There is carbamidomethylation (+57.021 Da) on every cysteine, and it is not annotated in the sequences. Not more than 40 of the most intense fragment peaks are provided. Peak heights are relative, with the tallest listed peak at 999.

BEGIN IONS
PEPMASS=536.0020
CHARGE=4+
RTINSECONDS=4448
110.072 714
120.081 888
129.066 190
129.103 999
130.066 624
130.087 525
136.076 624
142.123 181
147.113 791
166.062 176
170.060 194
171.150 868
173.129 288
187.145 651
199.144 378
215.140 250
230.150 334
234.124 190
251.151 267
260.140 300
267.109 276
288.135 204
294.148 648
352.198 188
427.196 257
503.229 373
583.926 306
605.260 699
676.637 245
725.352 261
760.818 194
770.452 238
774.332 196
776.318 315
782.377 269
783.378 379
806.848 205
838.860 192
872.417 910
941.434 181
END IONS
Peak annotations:
147.113 y1
294.148 y2
427.196 y7^2
774.332 y13^2
838.860 y14^2
605.260 y15^3
676.637 y17^3
215.140 b2
872.417 b7
129.103 y1-H2O
130.087 y1-NH3
230.150 y2-CH4SO
941.434 b8-H2O
187.145 a2
251.151 int. IH
267.109 int. HE
352.198 int. TIH
110.072 imm. H
136.076 imm. Y
Sequence: ITIHEYDSITDSSRNDM(ox)K (0.99)
Monoisotopic mass: 2139.9743 Da
Matched intensity: 56%
Bond coverage: 9 of 17
Protein: Inositol 1,4,5-trisphosphate-gated calcium channel ITPR2 (ITPR2, Q14571)
Observed mass: 2139.979 Da
Stretches of unproven order: Y6-D7, S8-D11, S12-D16

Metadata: Organism of origin: Homo sapiens. The sample: method: Q Exactive, LC-MS/MS. Proteins were proteolysed with trypsin. The data were collected using HCD fragmentation.